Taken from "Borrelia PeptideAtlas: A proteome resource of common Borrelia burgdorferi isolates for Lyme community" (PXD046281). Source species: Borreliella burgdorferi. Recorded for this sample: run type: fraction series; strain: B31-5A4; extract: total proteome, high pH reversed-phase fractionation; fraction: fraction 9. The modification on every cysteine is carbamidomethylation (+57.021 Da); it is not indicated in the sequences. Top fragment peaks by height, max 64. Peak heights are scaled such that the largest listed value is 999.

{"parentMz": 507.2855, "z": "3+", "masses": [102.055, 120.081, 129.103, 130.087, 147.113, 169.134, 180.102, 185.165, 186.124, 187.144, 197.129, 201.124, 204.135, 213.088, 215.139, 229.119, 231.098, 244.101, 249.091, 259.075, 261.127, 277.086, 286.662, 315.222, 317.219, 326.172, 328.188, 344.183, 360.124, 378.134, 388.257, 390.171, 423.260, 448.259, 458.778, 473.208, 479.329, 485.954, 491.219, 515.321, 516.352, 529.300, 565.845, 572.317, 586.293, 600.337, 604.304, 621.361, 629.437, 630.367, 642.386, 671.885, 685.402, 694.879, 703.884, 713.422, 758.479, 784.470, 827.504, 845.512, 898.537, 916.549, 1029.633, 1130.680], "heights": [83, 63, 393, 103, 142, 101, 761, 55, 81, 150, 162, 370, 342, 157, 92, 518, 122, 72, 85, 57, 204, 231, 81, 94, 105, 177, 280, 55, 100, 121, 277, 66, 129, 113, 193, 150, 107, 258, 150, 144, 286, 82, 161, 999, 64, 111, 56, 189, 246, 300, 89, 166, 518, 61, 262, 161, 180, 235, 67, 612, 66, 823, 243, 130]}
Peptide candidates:
* IM[Oxidation]ETIASELKAIGK (near certain, 99%)
Modified residues: oxidation on M2; Formula: C66H118N16O22S; Precursor mass error: +1.3 ppm; Explained intensity: 64%
Peak annotations: y1 at 147.113; y2 at 204.135; y3 at 317.219; y4 at 388.257; y5 at 516.352; y6 at 629.437; y6²⁺ at 315.222; y7 at 758.479; y8 at 845.512; y8²⁺ at 423.260; y9 at 916.549; y9²⁺ at 458.778; y10 at 1029.633; y10²⁺ at 515.321; y11 at 1130.680; y11²⁺ at 565.845; y12²⁺ at 630.367; y13²⁺ at 703.884; b2 at 261.127; b3 at 390.171; b4 at 491.219; b5 at 604.304; y1-H2O at 129.103; y1-NH3 at 130.087; y2-H2O at 186.124; y8-H2O at 827.504; y9-H2O at 898.537; y12-H2O²⁺ at 621.361; y13-CH4SO²⁺ at 671.885; y13-H2O²⁺ at 694.879; b2-CH4SO at 197.129; b3-CH4SO at 326.172; b4-H2O at 473.208; b5-H2O at 586.293; precursor-CH4SO³⁺ at 485.954; int. TI-CO at 187.144; int. ET-H2O at 213.088; int. TI at 215.139; int. ET at 231.098; int. M[Oxidation]E-CO at 249.091; int. M[Oxidation]E-H2O at 259.075; int. M[Oxidation]E at 277.086; int. ETI at 344.183; int. M[Oxidation]ET-H2O at 360.124; int. M[Oxidation]ET at 378.134; Imm-E at 102.055